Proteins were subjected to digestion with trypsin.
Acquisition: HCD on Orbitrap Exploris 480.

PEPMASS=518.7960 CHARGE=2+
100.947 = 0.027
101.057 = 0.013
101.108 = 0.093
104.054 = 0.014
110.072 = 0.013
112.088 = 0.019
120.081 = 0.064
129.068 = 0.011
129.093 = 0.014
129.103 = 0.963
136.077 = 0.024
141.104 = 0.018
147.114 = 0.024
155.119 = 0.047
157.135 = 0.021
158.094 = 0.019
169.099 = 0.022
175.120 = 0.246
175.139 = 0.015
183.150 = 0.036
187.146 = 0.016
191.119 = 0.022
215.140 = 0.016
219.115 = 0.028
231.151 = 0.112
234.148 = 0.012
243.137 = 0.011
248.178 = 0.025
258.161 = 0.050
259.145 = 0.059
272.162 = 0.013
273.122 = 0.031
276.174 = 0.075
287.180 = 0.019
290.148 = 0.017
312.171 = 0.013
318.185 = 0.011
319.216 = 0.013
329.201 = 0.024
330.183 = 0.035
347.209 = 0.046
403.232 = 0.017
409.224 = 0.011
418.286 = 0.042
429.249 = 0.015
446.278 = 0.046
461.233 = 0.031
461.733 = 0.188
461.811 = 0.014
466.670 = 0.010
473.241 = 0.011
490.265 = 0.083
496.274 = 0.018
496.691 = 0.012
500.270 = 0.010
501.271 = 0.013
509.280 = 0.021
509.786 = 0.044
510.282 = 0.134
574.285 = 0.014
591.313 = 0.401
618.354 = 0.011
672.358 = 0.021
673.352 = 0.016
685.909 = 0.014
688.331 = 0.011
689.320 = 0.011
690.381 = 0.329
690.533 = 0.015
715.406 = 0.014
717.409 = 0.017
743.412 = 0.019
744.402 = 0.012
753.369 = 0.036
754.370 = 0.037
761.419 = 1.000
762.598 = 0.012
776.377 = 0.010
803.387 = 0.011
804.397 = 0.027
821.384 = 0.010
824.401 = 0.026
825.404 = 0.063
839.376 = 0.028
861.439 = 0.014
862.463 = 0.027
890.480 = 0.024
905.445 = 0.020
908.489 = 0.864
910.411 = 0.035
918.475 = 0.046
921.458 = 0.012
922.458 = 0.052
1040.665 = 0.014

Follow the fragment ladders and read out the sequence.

Charge 2+ and m/z 518.7960 put the neutral mass of the precursor at 1035.577 Da.

Reading the y ions from the C-terminus, with water plus a proton (19.018) as the start:
y1 175.120: +156.102 = R
y2 290.148: +115.028 = D
y3 403.232: +113.084 = L/I
y4 490.265: +87.033 = S
y5 591.313: +101.048 = T
y6 690.381: +99.068 = V
y7 761.419: +71.038 = A
y8 908.489: +147.070 = F
Subtracting the last y ion from MH+: 128.10 = K

b series from the N-terminal end, starting value H+ (1.007):
b2 276.174: +275.167 = a gap that may be F + K (this step gives no order)
b3 347.209: +71.035 = A
b4 446.278: +99.069 = V

KFAVTSIDR, calculated mass 1035.571 Da, is the peptide that was matched. The masses do not tell L from I, so that choice is not read from the ladders.

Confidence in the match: firm
Ion assignments:
a1: 101.108
imm R-NH3: 112.088
imm F: 120.081
y1-NH3: 158.094
y1: 175.120
int. FA-CO: 191.119
int. FA: 219.115
a2: 248.178
b2-H2O: 258.161
b2-NH3: 259.145
int. AVT: 272.162
y2-NH3: 273.122
b2: 276.174
y2: 290.148
int. FAV: 318.185
a3: 319.216
b3-H2O: 329.201
b3-NH3: 330.183
b3: 347.209
y3: 403.232
a4: 418.286
b4-NH3: 429.249
b4: 446.278
y4-NH3: 473.241
y4: 490.265
prec-H2O++: 509.786
prec-NH3++: 510.282
y5-NH3: 574.285
y5: 591.313
y6-NH3: 673.352
y6: 690.381
y7-H2O: 743.412
y7: 761.419
y8-H2O: 890.480
y8: 908.489